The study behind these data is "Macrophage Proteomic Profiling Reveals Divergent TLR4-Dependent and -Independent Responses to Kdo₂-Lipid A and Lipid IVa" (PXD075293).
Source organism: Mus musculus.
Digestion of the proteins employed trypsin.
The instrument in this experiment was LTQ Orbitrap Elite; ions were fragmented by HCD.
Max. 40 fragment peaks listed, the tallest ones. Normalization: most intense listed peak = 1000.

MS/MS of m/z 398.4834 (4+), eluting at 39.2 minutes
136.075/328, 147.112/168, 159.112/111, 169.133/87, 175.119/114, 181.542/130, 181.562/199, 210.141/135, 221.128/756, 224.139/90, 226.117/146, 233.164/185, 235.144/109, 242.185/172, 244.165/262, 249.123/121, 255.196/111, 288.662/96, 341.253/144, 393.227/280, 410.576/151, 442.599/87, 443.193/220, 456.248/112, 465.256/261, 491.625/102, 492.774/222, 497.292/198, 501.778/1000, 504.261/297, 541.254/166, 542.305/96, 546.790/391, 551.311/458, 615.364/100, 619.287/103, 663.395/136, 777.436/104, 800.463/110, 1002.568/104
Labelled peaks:
147.112,y(1) +K
244.165,y(2) +P
663.395,y(6)
777.436,y(7) +N
501.778,y(9)++ +PQ
551.311,y(10)++ +V
615.364,y(11)++ +K
410.576,y(11)+++
497.292,y(13)+++ +FI
249.123,b(2) +TF
456.248,b(8)-NH3++
221.128,a(2)
226.117,int(PQ)
242.185,int(IK)
341.253,int(IKV)
Suggested sequence: TFIKVPQNPHGKPK
Confidence in the match: 0.99
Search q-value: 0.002
Taxon: Mus musculus
Measured neutral mass: 1589.904 Da